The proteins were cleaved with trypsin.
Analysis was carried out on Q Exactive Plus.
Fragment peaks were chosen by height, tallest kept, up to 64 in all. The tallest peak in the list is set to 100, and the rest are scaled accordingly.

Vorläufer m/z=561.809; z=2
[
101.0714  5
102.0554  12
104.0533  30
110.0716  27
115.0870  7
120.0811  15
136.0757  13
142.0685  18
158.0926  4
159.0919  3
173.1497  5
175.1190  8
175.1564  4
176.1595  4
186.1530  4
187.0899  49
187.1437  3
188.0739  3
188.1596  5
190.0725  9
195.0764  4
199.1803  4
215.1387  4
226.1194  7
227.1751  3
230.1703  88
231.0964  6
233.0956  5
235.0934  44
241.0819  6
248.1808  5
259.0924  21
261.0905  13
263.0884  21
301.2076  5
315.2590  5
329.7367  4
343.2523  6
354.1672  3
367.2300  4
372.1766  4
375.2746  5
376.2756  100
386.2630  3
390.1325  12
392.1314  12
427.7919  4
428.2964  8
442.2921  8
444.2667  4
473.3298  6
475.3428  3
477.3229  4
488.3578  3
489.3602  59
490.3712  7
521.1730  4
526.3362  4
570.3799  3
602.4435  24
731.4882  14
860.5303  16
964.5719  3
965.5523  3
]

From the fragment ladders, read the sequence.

Precursor m/z 561.809, charge 2+, neutral mass 1121.603 Da.

y series | from C-terminus | start H2O + H+ (19.018):
y1 376.2756: +357.2578 = K(+229.16)
y2 489.3602: +113.0846 = L/I
y3 602.4435: +113.0833 = L/I
y4 731.4882: +129.0447 = E
y5 860.5303: +129.0421 = E
The whole peptide (MH+) lies 262.08 above the last y ion, matching a mass that would fit D + F, or D + M(+15.99), or M + M

b ladder from the N-terminus, baseline proton = 1.007:
b2 263.0884: +262.0811 = a mass that would fit D + F, or D + M(+15.99), or M + M
b3 392.1314: +129.0430 = E
b4 521.1730: +129.0416 = E
Step from the last b ion to MH+ less water: 583.43 = a gap of unknown composition

That gives <262.0811>EELLK[TMT6plex]; these steps do not settle the rest. L is written for L/I.

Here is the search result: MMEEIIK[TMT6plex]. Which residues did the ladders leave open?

262.0811 = MM (calculated 262.081)
The peptide's calculated mass is 1121.603 Da.

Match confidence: 0.98
Matched peaks: 376.28 -> y1; 489.36 -> y2; 602.44 -> y3; 731.49 -> y4; 860.53 -> y5; 263.09 -> b2; 392.13 -> b3; 521.17 -> b4; 235.09 -> a2; 199.18 -> int. II-CO; 227.18 -> int. II; 231.10 -> int. EE-CO; 233.10 -> int. ME-CO; 241.08 -> int. EE-H2O; 259.09 -> int. EE; 261.09 -> int. ME; 354.17 -> int. EEI-H2O; 372.18 -> int. EEI; 390.13 -> int. MEE; 102.06 -> imm E; 104.05 -> imm M; 230.17 -> cleaved tag